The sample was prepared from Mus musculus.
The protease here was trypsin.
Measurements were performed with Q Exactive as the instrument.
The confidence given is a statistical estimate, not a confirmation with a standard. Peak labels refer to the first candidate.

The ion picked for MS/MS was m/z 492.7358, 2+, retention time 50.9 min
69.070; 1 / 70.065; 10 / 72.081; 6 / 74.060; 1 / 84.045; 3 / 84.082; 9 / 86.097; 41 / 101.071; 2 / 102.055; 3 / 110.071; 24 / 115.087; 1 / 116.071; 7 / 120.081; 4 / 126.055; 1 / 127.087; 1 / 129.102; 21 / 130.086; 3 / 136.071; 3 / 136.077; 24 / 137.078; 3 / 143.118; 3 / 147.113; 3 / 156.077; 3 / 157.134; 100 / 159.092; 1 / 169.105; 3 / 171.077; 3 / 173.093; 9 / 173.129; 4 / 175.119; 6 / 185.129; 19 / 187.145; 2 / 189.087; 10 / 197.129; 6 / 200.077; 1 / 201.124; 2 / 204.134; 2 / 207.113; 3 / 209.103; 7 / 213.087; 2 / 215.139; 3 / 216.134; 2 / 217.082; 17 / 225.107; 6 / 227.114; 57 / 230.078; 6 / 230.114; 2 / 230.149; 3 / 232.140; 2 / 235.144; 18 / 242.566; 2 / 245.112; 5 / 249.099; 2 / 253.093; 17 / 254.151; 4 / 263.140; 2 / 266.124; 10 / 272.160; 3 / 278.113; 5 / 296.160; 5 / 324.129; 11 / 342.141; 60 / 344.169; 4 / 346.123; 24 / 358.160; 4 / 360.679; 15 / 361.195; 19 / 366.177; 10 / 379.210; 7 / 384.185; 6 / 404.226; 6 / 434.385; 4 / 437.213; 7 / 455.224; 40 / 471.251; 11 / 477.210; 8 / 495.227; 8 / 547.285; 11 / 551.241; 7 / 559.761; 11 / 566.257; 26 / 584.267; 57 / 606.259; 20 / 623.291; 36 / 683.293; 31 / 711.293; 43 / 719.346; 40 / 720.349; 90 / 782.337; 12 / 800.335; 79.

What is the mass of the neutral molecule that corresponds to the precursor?
M = (m/z − 1.00728) × 2 = 983.457 Da.

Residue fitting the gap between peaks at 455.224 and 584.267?
That is a gap of 129.043, so it matches glutamate (E) (residue mass 129.043).

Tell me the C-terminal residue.
A (alanine).

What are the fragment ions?
m/z 227.114: y2 +HA
m/z 342.141: y3 +D
m/z 455.224: y4 +L
m/z 584.267: y5 +E
m/z 800.335: y7 +SE
m/z 185.129: b2 +AI
m/z 272.160: b3 +S
m/z 209.103: y2-H2O
m/z 324.129: y3-H2O
m/z 437.213: y4-H2O
m/z 566.257: y5-H2O
m/z 782.337: y7-H2O
m/z 254.151: b3-H2O
m/z 157.134: a2
m/z 173.129: int(IS-CO)
m/z 189.087: int(SE-CO)
m/z 201.124: int(IS)
m/z 217.082: int(SE)
m/z 253.093: int(DH)
m/z 346.123: int(SEE)
m/z 358.160: int(ELD)
m/z 366.177: int(LDH)
m/z 84.045: imm(E-H2O)
m/z 86.097: imm(L/I)
m/z 102.055: imm(E)
m/z 110.071: imm(H)

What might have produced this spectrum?
#1 AISEELDHA - secure, 99%

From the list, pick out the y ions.
y2, y3, y4, y5 and y7.

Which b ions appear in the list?
b2 and b3.

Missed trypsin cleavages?
Zero missed sites.

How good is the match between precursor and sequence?
Against the calculated m/z of 492.7353, the error is +1.1 ppm.